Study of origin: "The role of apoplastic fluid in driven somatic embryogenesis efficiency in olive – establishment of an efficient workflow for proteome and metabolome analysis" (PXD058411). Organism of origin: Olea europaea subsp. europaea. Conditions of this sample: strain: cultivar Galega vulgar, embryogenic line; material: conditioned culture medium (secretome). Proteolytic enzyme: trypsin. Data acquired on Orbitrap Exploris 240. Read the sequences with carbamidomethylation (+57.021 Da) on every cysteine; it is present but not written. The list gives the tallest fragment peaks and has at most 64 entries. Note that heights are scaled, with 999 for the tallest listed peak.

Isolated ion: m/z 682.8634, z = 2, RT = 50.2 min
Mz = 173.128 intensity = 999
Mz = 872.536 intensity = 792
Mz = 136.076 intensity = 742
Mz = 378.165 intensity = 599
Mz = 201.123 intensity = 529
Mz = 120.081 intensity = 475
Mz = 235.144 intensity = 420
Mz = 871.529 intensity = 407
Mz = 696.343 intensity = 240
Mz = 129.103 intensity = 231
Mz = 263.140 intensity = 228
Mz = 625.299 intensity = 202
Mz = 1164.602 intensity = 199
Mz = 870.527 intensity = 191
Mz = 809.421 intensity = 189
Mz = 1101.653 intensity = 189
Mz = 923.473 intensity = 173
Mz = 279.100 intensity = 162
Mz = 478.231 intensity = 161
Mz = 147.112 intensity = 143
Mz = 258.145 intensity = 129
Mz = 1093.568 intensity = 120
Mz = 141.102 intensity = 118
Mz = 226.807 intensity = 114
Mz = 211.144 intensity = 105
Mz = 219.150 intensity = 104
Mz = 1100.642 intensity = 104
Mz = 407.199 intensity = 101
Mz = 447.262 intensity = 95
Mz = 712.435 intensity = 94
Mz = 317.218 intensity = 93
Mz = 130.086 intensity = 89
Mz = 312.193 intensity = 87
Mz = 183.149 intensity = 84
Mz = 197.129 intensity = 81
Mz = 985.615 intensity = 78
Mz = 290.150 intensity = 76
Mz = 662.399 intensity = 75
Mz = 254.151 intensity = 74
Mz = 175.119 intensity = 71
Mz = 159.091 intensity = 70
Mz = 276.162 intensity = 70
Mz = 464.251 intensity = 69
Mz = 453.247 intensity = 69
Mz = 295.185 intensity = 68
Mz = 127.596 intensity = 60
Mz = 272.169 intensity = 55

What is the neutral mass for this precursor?
The expression (m/z − 1.00728) × 2 evaluates to 1363.712 Da.

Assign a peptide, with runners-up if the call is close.
#1 SLAGLNLAFAMEK (prob. 99%)

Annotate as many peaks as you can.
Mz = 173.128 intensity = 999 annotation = a2
Mz = 872.536 intensity = 792 annotation = ?
Mz = 136.076 intensity = 742 annotation = ?
Mz = 378.165 intensity = 599 annotation = ?
Mz = 201.123 intensity = 529 annotation = b2
Mz = 120.081 intensity = 475 annotation = immonium F
Mz = 235.144 intensity = 420 annotation = ?
Mz = 871.529 intensity = 407 annotation = ?
Mz = 696.343 intensity = 240 annotation = y6
Mz = 129.103 intensity = 231 annotation = y1-H2O
Mz = 263.140 intensity = 228 annotation = ?
Mz = 625.299 intensity = 202 annotation = y5
Mz = 1164.602 intensity = 199 annotation = y11
Mz = 870.527 intensity = 191 annotation = ?
Mz = 809.421 intensity = 189 annotation = y7
Mz = 1101.653 intensity = 189 annotation = ?
Mz = 923.473 intensity = 173 annotation = y8
Mz = 279.100 intensity = 162 annotation = ?
Mz = 478.231 intensity = 161 annotation = y4
Mz = 147.112 intensity = 143 annotation = y1
Mz = 258.145 intensity = 129 annotation = y2-H2O
Mz = 1093.568 intensity = 120 annotation = y10
Mz = 141.102 intensity = 118 annotation = ?
Mz = 226.807 intensity = 114 annotation = ?
Mz = 211.144 intensity = 105 annotation = ?
Mz = 219.150 intensity = 104 annotation = ?
Mz = 1100.642 intensity = 104 annotation = ?
Mz = 407.199 intensity = 101 annotation = y3
Mz = 447.262 intensity = 95 annotation = ?
Mz = 712.435 intensity = 94 annotation = ?
Mz = 317.218 intensity = 93 annotation = ?
Mz = 130.086 intensity = 89 annotation = y1-NH3
Mz = 312.193 intensity = 87 annotation = ?
Mz = 183.149 intensity = 84 annotation = ?
Mz = 197.129 intensity = 81 annotation = ?
Mz = 985.615 intensity = 78 annotation = ?
Mz = 290.150 intensity = 76 annotation = int AFA
Mz = 662.399 intensity = 75 annotation = ?
Mz = 254.151 intensity = 74 annotation = b3-H2O
Mz = 175.119 intensity = 71 annotation = ?
Mz = 159.091 intensity = 70 annotation = ?
Mz = 276.162 intensity = 70 annotation = ?
Mz = 464.251 intensity = 69 annotation = ?
Mz = 453.247 intensity = 69 annotation = ?
Mz = 295.185 intensity = 68 annotation = ?
Mz = 127.596 intensity = 60 annotation = ?
Mz = 272.169 intensity = 55 annotation = ?

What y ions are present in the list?
y1, y3, y4, y5, y6, y7, y8, y10 and y11.